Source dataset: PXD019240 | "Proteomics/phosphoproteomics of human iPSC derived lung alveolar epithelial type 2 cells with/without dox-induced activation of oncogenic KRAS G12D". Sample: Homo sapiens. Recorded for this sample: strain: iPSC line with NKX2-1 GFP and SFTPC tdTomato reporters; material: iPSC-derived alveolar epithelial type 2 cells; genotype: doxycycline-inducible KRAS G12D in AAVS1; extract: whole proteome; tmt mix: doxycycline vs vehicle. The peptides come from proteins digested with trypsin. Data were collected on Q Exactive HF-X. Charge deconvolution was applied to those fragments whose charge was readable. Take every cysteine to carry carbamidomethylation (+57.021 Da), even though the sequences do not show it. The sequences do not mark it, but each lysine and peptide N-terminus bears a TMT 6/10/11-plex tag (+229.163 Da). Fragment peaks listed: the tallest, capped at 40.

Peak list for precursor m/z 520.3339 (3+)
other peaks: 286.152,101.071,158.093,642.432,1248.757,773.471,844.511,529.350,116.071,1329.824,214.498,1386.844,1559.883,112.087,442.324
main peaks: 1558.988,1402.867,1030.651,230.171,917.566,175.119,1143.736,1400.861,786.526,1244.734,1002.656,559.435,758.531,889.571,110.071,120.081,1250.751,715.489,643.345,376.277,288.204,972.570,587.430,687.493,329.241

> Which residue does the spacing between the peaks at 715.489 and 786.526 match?
The separation is 71.037, consistent with alanine (A) at residue mass 71.037.

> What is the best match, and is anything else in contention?
KQAMLLLQR
Reliability: 0.99

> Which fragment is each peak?
101.071 imm(Q) | 112.087 imm(R-17) | 158.093 y1-17 | 175.119 y1 | 230.171 cleaved tag | 286.152 y2-17 | 529.350 y4 | 559.435 a1 | 587.430 b1 | 642.432 y5 | 687.493 a2 | 715.489 b2 | 758.531 a3 | 773.471 y6 | 786.526 b3 | 844.511 y7 | 889.571 a4 | 917.566 b4 | 972.570 y8 | 1002.656 a5 | 1030.651 b5 | 1143.736 b6 | 1558.988 parent

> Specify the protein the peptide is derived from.
Centrosomal protein of 131 kDa (CEP131, Q9UPN4), residues 584 to 592.

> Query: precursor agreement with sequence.
We calculate m/z 520.3338, so the error is +0.3 ppm.

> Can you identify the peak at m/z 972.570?
At m/z 972.570 the ion is y8, which denotes the last 8 residues (QAMLLLQR), charge 1+.